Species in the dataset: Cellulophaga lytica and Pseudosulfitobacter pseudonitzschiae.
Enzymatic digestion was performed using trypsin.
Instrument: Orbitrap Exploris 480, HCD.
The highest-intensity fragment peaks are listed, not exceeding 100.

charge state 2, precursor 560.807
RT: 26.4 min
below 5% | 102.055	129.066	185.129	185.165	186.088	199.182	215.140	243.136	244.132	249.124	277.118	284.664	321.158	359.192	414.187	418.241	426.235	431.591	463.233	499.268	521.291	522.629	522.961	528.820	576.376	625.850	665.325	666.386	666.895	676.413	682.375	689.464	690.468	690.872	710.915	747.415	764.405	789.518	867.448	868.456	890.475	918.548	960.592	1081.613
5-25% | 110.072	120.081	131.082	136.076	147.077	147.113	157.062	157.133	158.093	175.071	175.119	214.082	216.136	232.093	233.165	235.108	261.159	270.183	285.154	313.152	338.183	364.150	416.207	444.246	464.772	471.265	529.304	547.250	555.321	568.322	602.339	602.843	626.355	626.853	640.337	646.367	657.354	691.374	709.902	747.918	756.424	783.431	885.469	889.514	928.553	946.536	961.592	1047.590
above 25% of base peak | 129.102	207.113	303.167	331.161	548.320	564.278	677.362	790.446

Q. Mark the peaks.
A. y1 +R = 175.119; y2 +Y = 338.183; y4 +PE = 564.278; y5 +L = 677.362; y6 +I = 790.446; y7 +V = 889.514; y8 +G = 946.536; b2 +SS = 175.071; b3 +G = 232.093; b4 +V = 331.161; b5 +I = 444.246; b8 +LPE = 783.431; y1-17 = 158.093; y2-17 = 321.158; y4-17 = 547.250; b2-18 = 157.062; b3-18 = 214.082; b4-18 = 313.152; b5-18 = 426.235; a2 = 147.077; a4 = 303.167; internal GVI = 270.183; E immonium = 102.055; Y immonium = 136.076

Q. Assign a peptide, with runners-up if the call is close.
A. SSGVILPEYR (confidence 0.99)

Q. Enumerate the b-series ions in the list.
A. b2, b3, b4, b5 and b8.

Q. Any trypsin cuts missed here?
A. Missed sites: 0.

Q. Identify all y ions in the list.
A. y1, y2, y4, y5, y6, y7 and y8.

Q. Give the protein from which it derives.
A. Gliding motility-associated lipoprotein GldJ (Celly_2068, F0REB5, Cellulophaga lytica), residues 247 to 256.